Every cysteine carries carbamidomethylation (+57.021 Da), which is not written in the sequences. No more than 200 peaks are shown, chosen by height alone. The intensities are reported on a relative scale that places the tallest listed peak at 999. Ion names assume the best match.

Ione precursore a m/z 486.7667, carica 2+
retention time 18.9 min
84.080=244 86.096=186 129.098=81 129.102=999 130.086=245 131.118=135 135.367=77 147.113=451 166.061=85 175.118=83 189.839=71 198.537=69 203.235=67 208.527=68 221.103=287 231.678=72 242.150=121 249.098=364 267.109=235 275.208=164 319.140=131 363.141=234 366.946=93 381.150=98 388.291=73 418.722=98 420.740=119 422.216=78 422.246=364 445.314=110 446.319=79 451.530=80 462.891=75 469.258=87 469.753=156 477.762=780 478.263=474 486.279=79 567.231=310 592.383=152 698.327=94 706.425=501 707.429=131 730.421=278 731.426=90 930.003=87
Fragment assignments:
| m/z | ion |
|---|---|
| 129.102 | y1-H2O |
| 477.762 | precursor-H2O(2+) |
| 706.425 | y6 |
| 478.263 | precursor-H2O(2+) 13C |
| 147.113 | y1 |
| 249.098 | b2-H2O |
| 422.246 | y7(2+) |
| 567.231 | b5-H2O |
| 130.086 | y1-NH3 |
| 84.080 | imm K-NH3 |
| 267.109 | b2 |
| 363.141 | b3-H2O |
| 86.096 | imm L/I |
| 275.208 | y2 |
| 592.383 | y5 |
| 319.140 | int. NFG |
| 707.429 | y6 13C |
| 445.314 | y4 |
| 381.150 | b3 |
| 698.327 | b6 |
| 388.291 | y3 |
Suggested sequence: EHNFGLKK (very high)
PTMs: none
Precursor mass error: -0.0 ppm
Matched intensity: 71%
Backbone bonds with an ion: 7 of 7
Protein: Uncharacterized protein (CTI18_12820, A0A2G8I8C7)
Location: 102-109
Taxon: Prevotella intermedia

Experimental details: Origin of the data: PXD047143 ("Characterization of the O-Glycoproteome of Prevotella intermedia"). The biological material was derived from Prevotella intermedia ATCC 25611 = DSM 20706. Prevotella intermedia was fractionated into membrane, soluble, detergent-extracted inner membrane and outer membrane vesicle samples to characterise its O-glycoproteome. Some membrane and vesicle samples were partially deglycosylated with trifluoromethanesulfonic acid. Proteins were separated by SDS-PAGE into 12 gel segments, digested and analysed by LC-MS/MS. Experimental condition: strain: ATCC 25611. Enzyme used for proteolysis: trypsin. The mass spectrometer was Orbitrap Fusion Lumos.